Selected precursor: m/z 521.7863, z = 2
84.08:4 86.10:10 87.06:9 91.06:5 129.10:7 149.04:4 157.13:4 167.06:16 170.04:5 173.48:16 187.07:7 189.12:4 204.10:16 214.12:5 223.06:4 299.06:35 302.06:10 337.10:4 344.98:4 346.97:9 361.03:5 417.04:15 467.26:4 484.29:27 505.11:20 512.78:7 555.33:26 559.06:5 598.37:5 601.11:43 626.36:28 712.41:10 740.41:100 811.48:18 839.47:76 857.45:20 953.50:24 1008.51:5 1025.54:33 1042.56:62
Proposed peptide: RLVDAANVNA (confident)
PTMs: none | Theoretical neutral mass: 1041.5567 Da | Precursor error: +1.3 ppm | Intensity explained: 58% | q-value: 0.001 | Protein match: Poly [ADP-ribose] polymerase tankyrase-1 (TNKS, O95271) | Protein's organism: Homo sapiens | Order taken from the database: R1-D4, N9-A10
What each peak is:
ion	m/z
L/I immonium	86.10
N immonium	87.06
y2-NH3	187.07
y2	204.10
internal NV	214.12
b4-NH3	467.26
b4	484.29
precursor-H2O²⁺	512.78
b5	555.33
a6	598.37
b6	626.36
a7	712.41
b7	740.41
a8	811.48
b8	839.47
precursor	1042.56

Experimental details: The sample derives from Homo sapiens. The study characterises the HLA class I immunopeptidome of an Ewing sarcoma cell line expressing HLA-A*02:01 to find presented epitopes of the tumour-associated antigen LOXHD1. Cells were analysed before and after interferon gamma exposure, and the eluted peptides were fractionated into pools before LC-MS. Recorded for this sample: run type: fraction series; strain: SK-N-MC expressing HLA-A*02:01; material: cells; health: Ewing sarcoma; treatment: untreated; extract: HLA class I peptides (bb7.2 immunoprecipitation); fraction: 2. No protease was used to prepare these peptides. The peptides were measured on Orbitrap Fusion.